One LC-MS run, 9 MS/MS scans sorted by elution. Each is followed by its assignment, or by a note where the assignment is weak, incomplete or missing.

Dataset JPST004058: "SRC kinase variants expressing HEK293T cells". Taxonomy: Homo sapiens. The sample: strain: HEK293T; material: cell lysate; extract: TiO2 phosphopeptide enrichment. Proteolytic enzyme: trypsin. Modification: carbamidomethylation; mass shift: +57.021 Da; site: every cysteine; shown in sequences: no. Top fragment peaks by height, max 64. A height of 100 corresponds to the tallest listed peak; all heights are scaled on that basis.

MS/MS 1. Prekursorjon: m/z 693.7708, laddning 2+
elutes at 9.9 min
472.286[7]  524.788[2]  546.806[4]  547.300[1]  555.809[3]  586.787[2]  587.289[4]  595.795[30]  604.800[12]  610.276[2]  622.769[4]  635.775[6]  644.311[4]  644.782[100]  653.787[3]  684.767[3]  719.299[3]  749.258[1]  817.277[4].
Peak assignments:
y4	472.286
y9(2+)	610.276
b6-H3PO4	817.277
precursor-H3PO4(2+)	644.782
precursor-H2O(2+)	684.767
Best match: S(+79.97)RS(+79.97)RTS(+79.97)PVTR, probability 0.35 / S(+79.97)RSRT(+79.97)S(+79.97)PVTR, probability 0.15 / SRS(+79.97)RT(+79.97)S(+79.97)PVTR, probability 0.05
These differ only in where the modification sits.

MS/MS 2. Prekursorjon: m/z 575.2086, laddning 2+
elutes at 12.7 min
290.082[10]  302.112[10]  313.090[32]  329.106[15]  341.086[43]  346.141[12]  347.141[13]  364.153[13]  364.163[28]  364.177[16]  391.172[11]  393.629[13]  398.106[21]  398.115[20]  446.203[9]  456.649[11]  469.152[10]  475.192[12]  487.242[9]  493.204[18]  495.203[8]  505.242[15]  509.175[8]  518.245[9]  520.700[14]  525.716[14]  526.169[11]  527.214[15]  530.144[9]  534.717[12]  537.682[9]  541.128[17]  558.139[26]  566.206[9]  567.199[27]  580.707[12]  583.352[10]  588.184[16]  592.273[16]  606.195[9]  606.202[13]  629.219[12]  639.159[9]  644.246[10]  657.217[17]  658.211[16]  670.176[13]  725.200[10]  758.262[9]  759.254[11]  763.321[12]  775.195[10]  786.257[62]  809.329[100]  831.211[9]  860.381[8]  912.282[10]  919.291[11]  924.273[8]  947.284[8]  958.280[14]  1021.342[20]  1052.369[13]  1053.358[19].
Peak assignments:
y3	364.163
y4	493.204
y5	592.273
y7	809.329
y8	1052.369
b2	341.086
b3	398.115
b4	558.139
b5	657.217
b6	786.257
y3-NH3	347.141
y4-H2O	475.192
a2	313.090
a4	530.144
a5	629.219
a6	758.262
precursor-H2O(2+)	566.206
int(EC)	290.082
Best match: PY(+79.97)GCVECGK, probability 0.80 / PY(+79.97)GCIDCGK, probability 0.15
The fragments do not clearly separate these candidates.

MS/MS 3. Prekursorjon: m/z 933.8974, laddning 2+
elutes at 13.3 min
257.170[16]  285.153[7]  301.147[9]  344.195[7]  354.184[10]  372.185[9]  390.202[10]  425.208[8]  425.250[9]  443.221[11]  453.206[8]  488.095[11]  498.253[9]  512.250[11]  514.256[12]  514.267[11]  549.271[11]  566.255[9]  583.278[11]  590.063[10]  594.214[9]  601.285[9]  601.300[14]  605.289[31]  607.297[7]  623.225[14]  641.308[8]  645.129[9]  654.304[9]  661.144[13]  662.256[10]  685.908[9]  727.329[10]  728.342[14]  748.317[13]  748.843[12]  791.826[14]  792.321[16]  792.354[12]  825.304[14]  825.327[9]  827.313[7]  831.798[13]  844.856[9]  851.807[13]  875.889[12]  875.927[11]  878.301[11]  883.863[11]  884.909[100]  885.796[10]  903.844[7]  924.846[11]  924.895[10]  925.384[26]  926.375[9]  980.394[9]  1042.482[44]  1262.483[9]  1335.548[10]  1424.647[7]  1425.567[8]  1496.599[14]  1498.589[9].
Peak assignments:
y4	390.202
y7	605.289
y12	1042.482
y17(2+)	748.317
y18(2+)	791.826
b4	285.153
b5	372.185
b6	443.221
b7	514.267
b8	601.300
b10	825.304
b15	1262.483
b5-H2O	354.184
b6-H2O	425.208
b8-H2O	583.278
b10-H3PO4	727.329
a5	344.195
precursor-H3PO4(2+)	884.909
precursor-H2O(2+)	924.895
precursor-NH3(2+)	925.384
y18(2+) 13C	792.321
Best match: AAAASAASGS(+79.97)PGPGEGSAGGEK, probability 0.65 / AAAASAAS(+79.97)GSPGPGEGSAGGEK, probability 0.20
These differ only in where the modification sits.

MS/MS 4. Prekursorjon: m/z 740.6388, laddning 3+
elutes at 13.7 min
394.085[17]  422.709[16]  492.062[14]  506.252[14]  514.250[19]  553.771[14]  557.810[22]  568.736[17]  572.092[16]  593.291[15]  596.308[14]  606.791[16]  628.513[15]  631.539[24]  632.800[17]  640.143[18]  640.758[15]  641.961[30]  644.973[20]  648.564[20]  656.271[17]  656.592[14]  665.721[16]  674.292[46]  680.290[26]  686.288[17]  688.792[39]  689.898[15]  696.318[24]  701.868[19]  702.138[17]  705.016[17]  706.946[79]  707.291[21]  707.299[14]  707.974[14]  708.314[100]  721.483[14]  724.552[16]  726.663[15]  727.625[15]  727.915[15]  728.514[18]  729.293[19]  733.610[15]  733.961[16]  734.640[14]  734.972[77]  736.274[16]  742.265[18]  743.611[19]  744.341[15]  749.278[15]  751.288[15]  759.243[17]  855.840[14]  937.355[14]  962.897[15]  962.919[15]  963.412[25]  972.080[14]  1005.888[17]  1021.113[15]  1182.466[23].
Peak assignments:
y5	506.252
y6	749.278
y8	937.355
y11	1182.466
y13(2+)	688.792
y18(2+)	962.919
y13-NH3(2+)	680.290
y16-H2O(2+)	855.840
b10-H3PO4(2+)	514.250
b12-H3PO4(2+)	593.291
precursor-H3PO4(3+)	707.974
precursor-H2O(3+)	734.640
precursor-NH3(3+)	734.972
y18(2+) 13C	963.412
Best match: KS(+79.97)PVGKS(+79.97)PPSTGSTY(+79.97)GSSQK, probability 0.50

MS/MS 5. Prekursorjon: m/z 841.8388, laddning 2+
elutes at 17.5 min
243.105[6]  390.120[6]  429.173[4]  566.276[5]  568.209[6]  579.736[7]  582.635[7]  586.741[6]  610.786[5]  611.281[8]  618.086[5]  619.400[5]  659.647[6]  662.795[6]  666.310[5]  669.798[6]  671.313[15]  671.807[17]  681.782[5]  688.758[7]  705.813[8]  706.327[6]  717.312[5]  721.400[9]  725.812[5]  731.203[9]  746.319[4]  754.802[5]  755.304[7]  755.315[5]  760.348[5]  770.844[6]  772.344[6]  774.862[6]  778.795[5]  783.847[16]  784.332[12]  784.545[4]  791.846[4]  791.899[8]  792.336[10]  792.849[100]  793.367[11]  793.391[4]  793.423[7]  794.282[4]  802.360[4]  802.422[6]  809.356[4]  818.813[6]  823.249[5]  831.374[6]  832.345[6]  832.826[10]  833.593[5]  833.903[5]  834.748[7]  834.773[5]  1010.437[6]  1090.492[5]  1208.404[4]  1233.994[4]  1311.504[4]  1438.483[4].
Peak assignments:
y2	243.105
y4	429.173
y14(2+)	754.802
b8	772.344
b13	1311.504
y14-H3PO4(2+)	705.813
b8-NH3	755.315
b14-H3PO4(2+)	671.807
b15-H2O(2+)	755.304
precursor-H3PO4(2+)	792.849
precursor-H2O(2+)	832.826
Best match: SSSPRGEAS(+79.97)SLN(+0.98)GESH, probability 0.45

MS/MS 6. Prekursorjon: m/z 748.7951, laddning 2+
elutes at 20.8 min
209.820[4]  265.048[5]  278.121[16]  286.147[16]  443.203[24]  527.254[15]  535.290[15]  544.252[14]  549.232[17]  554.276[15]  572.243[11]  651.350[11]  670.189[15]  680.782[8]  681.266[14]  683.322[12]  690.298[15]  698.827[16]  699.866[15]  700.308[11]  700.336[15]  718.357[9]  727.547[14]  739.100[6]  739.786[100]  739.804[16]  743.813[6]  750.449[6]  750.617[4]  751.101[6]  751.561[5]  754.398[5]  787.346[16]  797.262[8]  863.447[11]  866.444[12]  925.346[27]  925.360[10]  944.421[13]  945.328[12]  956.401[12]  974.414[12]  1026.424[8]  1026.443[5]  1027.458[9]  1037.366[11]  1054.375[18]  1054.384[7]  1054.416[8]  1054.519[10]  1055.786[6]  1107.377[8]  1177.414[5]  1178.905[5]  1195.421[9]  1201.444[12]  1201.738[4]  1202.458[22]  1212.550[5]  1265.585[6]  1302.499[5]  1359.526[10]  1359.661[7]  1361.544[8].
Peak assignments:
y6	925.346
y7	1054.384
y8	1201.444
y9	1302.499
y10	1359.526
b4	443.203
b5	572.243
b8	1107.377
y2-NH3	286.147
y7-NH3	1037.366
b3-H2O	278.121
b6-H2O	797.262
a5	544.252
precursor-H2O(2+)	739.786
Best match: HGTFEY(+79.97)EYSQR, probability 0.80 / HGTFEYEY(+79.97)SQR, probability 0.20
These differ only in where the modification sits.

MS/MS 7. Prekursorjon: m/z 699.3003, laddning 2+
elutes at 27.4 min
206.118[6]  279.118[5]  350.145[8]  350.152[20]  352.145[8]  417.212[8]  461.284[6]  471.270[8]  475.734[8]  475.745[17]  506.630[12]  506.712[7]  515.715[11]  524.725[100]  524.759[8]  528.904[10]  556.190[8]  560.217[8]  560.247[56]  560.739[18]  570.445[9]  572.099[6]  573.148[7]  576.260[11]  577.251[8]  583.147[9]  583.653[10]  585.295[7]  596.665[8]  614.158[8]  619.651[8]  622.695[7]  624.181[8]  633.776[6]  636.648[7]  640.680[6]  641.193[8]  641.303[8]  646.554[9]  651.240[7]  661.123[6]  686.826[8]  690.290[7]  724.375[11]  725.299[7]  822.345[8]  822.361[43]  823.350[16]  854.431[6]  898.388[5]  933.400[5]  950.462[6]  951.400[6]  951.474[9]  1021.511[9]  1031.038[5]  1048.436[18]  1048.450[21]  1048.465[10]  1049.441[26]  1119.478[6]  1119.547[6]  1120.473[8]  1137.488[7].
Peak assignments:
y5	471.270
y7	725.299
y8	822.345
y9	951.400
y10	1048.450
y10(2+)	524.725
y11	1119.478
y11(2+)	560.247
y12(2+)	633.776
b2	279.118
b3	350.152
b5	576.260
y8-H3PO4	724.375
y9-H2O	933.400
y10-H3PO4	950.462
y10-H3PO4(2+)	475.734
y10-H2O(2+)	515.715
y11-H3PO4	1021.511
precursor-H2O(2+)	690.290
y11 13C	1120.473
Best match: MFAPEPSS(+79.97)PGAAR, probability 0.75 / MFAPEPS(+79.97)SPGAAR, probability 0.20
These differ only in where the modification sits.

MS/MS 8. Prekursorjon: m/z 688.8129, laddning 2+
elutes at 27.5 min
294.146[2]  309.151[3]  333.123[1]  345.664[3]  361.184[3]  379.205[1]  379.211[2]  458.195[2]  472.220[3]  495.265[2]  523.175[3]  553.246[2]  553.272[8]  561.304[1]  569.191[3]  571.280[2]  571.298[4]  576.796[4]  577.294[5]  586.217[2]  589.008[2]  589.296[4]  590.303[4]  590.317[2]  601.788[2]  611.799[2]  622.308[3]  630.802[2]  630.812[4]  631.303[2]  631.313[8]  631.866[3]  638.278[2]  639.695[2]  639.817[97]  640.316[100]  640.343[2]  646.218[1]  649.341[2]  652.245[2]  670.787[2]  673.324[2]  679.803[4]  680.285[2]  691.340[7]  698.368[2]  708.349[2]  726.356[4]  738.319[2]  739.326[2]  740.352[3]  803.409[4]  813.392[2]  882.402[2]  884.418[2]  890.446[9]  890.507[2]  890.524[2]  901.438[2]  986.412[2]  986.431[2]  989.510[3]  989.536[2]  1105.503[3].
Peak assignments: no ion series assigned
Best match: none found

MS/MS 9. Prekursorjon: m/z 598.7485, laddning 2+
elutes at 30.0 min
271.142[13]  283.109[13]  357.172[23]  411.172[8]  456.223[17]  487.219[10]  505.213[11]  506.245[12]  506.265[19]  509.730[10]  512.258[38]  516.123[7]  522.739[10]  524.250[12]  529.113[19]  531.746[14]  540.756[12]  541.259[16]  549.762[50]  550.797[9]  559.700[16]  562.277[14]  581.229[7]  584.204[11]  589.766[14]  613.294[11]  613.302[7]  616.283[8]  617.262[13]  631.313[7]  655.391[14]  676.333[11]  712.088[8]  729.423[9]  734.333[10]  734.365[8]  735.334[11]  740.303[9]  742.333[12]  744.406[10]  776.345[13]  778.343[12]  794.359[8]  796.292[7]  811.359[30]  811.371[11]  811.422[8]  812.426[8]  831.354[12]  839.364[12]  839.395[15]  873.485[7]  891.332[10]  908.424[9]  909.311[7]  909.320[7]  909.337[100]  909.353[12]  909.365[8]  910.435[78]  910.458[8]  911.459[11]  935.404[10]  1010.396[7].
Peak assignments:
y4	512.258
y5	613.302
y6	742.333
y7	909.337
b5	584.204
y7-H3PO4	811.371
y7-H2O	891.332
y8-H3PO4	910.435
y9-H3PO4(2+)	506.245
b4-H3PO4	357.172
b7-H3PO4	734.333
precursor-H3PO4(2+)	549.762
Best match: STVS(+79.97)ETFMSK, probability 0.90
Mods: phosphorylation on S4 | Formula: C47H78N11O21PS | Precursor error: -0.6 ppm | Share of listed intensity explained: 39%